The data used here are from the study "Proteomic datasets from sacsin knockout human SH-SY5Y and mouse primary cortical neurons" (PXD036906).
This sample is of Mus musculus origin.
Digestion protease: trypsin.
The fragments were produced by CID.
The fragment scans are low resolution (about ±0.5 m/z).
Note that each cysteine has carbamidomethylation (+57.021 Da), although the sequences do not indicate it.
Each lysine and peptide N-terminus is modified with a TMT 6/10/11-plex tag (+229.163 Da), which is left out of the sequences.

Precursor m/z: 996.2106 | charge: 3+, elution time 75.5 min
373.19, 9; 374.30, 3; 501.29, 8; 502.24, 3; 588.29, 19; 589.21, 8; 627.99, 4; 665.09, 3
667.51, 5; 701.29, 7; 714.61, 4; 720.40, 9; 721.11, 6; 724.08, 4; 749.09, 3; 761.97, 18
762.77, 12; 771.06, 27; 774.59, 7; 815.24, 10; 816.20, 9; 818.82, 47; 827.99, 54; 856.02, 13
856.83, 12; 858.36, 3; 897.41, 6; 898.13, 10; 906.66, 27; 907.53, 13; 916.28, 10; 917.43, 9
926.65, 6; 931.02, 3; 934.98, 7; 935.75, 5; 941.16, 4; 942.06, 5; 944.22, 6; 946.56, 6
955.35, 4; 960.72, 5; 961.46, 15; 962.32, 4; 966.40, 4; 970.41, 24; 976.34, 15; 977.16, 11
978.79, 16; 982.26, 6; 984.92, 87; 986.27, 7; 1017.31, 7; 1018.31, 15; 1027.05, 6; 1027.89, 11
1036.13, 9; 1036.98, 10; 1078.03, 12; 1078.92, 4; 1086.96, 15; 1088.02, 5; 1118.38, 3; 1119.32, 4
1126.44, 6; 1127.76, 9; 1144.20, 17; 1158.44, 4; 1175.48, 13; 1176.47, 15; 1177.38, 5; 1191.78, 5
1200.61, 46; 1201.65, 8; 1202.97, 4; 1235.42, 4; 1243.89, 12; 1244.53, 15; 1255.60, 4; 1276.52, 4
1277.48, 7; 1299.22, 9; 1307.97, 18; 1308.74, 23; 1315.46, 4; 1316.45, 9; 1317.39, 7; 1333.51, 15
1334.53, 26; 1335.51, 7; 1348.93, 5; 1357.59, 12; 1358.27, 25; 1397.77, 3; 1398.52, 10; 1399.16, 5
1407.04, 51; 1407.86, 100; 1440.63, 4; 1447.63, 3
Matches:
1. HLAYLIADQGQTLGTGTTTNLSQVVR (confident)
Modifications: only the fixed ones; Theoretical neutral mass: 2985.6086 Da; Bond coverage: 15 of 25; Protein: Small G protein signaling modulator 3 (Sgsm3, Q8VCZ6); Protein positions: 373-398; Precursor neutral mass: 2985.610 Da; Order taken from the database: H1-D8, Q9-Q11
Peak annotations: {"y3": 373.19, "y4": 501.29, "y5": 588.29, "y6": 701.29, "y7": 815.24, "y8": 916.28, "y11": 1175.48, "y12": 1276.52, "y13": 1333.51, "y13++": 667.51, "y14++": 724.08, "y15++": 774.59, "y18++": 931.02, "b11++": 720.40, "b12++": 771.06, "b14++": 856.02, "b15++": 906.66, "b16++": 934.98, "b18++": 1036.13, "b19++": 1086.96, "b21++": 1200.61, "b22++": 1243.89, "b23++": 1307.97, "b24++": 1357.59, "b25++": 1407.04, "b13-H2O++ or b13-NH3++": 818.82, "y3 M+1": 374.30, "y4 M+1": 502.24, "y5 M+1": 589.21}